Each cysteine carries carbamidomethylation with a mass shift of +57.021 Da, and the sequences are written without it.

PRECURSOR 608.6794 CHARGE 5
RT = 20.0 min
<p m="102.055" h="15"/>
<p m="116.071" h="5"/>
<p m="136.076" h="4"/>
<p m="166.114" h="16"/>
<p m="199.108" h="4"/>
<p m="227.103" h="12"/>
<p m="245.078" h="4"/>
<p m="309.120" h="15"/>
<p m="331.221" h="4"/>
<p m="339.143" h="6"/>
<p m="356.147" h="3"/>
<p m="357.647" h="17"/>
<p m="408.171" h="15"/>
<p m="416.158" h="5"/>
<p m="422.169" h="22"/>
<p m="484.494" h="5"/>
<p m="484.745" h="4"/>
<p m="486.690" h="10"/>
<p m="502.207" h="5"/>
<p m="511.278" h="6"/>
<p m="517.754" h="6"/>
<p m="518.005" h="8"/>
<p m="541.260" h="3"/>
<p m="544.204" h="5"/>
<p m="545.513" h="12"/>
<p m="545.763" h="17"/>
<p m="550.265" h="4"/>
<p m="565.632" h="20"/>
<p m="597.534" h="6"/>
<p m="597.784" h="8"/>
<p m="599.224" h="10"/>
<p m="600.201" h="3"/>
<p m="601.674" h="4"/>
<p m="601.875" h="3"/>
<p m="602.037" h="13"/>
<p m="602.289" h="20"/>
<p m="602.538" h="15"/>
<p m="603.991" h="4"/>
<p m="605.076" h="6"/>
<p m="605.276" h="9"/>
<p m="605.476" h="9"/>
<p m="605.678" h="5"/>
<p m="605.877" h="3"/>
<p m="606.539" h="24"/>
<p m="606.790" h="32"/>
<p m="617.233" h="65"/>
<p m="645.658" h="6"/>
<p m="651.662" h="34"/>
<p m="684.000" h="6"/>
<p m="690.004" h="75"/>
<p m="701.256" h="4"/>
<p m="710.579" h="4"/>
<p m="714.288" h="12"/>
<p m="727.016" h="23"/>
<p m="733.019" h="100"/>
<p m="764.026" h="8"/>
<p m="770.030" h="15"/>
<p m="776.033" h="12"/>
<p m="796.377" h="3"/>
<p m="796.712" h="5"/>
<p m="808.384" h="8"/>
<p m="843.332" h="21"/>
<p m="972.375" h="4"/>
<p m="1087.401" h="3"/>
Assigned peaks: 331.221 (y2), 166.114 (y2++), 511.278 (y11+++), 565.632 (y12+++), 651.662 (y14+++), 690.004 (y15+++), 733.019 (y16+++), 776.033 (y17+++), 808.384 (y18+++), 339.143 (b3), 502.207 (b4), 617.233 (b5), 309.120 (b5++), 714.288 (b6), 357.647 (b6++), 843.332 (b7), 422.169 (b7++), 972.375 (b8), 486.690 (b8++), 1087.401 (b9), 544.204 (b9++), 599.224 (b5-H2O), 600.201 (b5-NH3), 605.076 (precursor-H2O^5), 605.276 (precursor-NH3^5), 199.108 (int(PE-CO)), 227.103 (int(PE)), 245.078 (int(ED)), 356.147 (int(PEE)), 416.158 (int(HYD)), 102.055 (imm E), 136.076 (imm Y), 605.476 (precursor-NH3^5 isotope), 605.678 (precursor-NH3^5 2nd isotope), 605.877 (precursor-NH3^5 3rd isotope)
Likeliest peptide: SNHYDPEEDEEYYRKQLSYFDRR
Conf.: 90%
Formula: C133H187N37O46
Calculated mass: 3038.3431 Da
Mass error: +5.8 ppm
Explained intensity: 66%
Cleavages seen: 10 of 22
Neutral mass: 3038.361 Da
Order not fixed by the main ion series: S1-H3, Y13-D21

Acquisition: Sample species: Homo sapiens. Sample conditions: clinical group: histologically normal; time: fetal; material: ovary; extract: basic reversed-phase peptide fractionation; method: basic reversed-phase fractionation, LTQ Orbitrap Velos; fraction: 05. Digestion protease: trypsin. For these spectra the fragmentation method was HCD.